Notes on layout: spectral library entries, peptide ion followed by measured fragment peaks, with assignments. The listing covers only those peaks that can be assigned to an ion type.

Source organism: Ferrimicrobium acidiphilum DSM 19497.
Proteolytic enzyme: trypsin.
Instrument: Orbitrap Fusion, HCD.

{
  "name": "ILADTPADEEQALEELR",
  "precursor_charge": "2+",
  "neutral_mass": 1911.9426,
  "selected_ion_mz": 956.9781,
  "mass": [199.180,217.081,227.175,288.118,288.203,401.201,486.295,514.289,546.289,659.376,700.341,741.866,750.858,858.467,987.514,1116.552,1231.579,1302.619,1399.670,1500.723,1615.745,1686.785],
  "int": [0.128,0.041,0.135,0.078,0.036,0.054,0.061,0.058,0.069,0.049,0.241,0.043,0.065,0.075,0.091,0.092,0.088,0.085,1.000,0.156,0.132,0.138],
  "label": ["a2","internal-DT","b2","internal-ADT","y2","internal-LADT","a5","b5","y4","y5","y12 2+","y13-H2O 2+","y13 2+","y7","y8","y9","y10","y11","y12","y13","y14","y15"]
}
Est. probability: 99%